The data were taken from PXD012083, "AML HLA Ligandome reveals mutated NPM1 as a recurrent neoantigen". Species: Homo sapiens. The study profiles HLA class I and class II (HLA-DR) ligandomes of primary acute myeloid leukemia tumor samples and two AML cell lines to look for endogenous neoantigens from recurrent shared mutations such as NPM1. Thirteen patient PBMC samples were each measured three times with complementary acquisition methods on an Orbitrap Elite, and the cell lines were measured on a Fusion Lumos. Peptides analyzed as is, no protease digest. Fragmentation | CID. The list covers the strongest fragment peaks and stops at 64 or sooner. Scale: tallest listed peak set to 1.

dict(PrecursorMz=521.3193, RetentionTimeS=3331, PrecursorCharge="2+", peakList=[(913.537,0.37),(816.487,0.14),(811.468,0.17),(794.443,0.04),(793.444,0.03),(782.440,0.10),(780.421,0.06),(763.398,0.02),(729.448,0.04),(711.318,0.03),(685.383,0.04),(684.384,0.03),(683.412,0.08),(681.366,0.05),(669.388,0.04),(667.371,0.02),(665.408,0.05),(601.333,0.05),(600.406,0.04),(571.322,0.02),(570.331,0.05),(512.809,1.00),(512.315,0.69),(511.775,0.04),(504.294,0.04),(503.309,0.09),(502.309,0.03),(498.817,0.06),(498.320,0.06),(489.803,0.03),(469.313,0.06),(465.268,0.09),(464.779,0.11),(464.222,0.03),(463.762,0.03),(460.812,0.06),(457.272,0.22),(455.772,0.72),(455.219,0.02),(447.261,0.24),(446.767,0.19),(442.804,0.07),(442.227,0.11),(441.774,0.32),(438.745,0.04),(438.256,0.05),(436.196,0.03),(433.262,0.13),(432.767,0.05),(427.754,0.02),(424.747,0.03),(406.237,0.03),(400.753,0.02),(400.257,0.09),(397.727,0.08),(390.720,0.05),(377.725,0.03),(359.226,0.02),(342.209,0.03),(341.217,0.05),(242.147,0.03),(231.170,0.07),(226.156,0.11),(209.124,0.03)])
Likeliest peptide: KPSEKIQVL
ID confidence: 99%
Other possibilities: none in contention
Modifications: none
Calculated monoisotopic mass: 1040.6230 Da
Precursor mass error: +1.0 ppm
Intensity explained: 69%
Cleavages seen: 8 of 8
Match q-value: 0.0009
From protein: Platelet glycoprotein 4 (CD36, P16671)
Position in protein: 394-402
Measured neutral mass: 1040.624 Da
Annotation: 512.809 -> precursor-NH3 2+; 455.772 -> b8 2+; 512.315 -> precursor-H2O 2+; 913.537 -> y8; 447.261 -> b8-NH3 2+; 457.272 -> y8 2+; 446.767 -> b8-H2O 2+; 811.468 -> b7; 816.487 -> y7; 442.227 -> b4; 226.156 -> b2; 683.412 -> b6; 397.727 -> b7-NH3 2+; 231.170 -> y2; 469.313 -> internal-KIQV; 665.408 -> b6-H2O; 570.331 -> b5; 341.217 -> y3-H2O; 794.443 -> b7-NH3; 729.448 -> y6; 600.406 -> y5; 406.237 -> b7 2+; 793.444 -> b7-H2O; 209.124 -> b2-NH3; 342.209 -> b6 2+; 359.226 -> y3